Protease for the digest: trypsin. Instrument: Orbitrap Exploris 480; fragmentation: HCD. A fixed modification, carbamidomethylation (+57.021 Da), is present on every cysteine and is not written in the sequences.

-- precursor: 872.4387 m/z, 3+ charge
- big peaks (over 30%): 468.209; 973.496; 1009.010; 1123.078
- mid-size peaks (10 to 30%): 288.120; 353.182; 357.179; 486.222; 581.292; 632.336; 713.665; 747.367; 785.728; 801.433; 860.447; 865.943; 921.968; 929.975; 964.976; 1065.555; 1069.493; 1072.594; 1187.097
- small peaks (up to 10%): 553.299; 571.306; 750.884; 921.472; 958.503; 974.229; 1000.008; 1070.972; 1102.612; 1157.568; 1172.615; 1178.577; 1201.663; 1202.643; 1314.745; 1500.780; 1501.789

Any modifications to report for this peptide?
No, none.

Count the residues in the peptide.
Peptide length = 23 residues.

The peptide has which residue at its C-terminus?
Lysine, i.e. K.

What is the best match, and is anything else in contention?
EIQDLASQETGELEVLLDEAERK (0.99)

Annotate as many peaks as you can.
* 973.496 = y17^2
* 1009.010 = y18^2
* 468.209 = b4-H2O
* 1123.078 = y20^2
* 1065.555 = y19^2
* 747.367 = y6
* 1187.097 = y21^2
* 801.433 = y14^2
* 865.943 = y15^2
* 353.182 = b3-H2O
* 929.975 = y16^2
* 486.222 = b4
* 1072.594 = y9
* 860.447 = y7
* 357.179 = IQD internal
* 632.336 = y5
* 921.968 = y16-NH3^2 iso1
* 964.976 = y17-NH3^2
* 581.292 = b5-H2O
* 288.120 = ETG internal
* 1314.745 = y11
* 1000.008 = y18-H2O^2
* 1178.577 = y21-NH3^2
* 1201.663 = y10
* 921.472 = y16-NH3^2
* 750.884 = y13^2
* 1501.789 = y13 iso1
* 1500.780 = y13